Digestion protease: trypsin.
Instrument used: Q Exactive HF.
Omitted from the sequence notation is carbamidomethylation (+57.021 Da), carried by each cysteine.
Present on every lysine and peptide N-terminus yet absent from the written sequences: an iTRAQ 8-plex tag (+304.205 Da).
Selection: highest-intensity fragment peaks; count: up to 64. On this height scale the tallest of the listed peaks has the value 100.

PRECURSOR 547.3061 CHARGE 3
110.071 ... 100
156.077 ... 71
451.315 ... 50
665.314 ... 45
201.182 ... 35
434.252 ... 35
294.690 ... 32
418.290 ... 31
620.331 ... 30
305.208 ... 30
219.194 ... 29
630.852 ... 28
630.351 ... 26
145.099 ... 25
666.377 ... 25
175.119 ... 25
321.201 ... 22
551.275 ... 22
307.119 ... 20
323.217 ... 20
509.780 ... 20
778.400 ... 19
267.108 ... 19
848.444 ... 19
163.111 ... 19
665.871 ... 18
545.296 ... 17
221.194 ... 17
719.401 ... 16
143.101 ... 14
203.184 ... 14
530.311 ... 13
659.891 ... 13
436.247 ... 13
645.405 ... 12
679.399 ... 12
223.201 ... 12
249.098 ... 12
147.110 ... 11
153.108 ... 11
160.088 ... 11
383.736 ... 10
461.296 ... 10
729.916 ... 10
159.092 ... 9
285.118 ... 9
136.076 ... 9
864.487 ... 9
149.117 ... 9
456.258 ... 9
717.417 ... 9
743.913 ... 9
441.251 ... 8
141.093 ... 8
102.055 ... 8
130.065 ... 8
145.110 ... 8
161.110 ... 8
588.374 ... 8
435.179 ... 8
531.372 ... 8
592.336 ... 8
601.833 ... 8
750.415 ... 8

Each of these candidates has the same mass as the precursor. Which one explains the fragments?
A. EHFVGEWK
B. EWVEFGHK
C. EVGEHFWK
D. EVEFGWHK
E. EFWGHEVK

Select B (EWVEFGHK).

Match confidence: confident, 99%
Peak annotations:
- immonium E, 102.055
- immonium H, 110.071
- immonium W, 159.092
- y2++, 294.690
- b1+, 434.252
- y1+, 451.315
- y2+, 588.374
- a2+, 592.336
- b2+, 620.331
- y3+, 645.405
- b3+, 719.401
- b4+, 848.444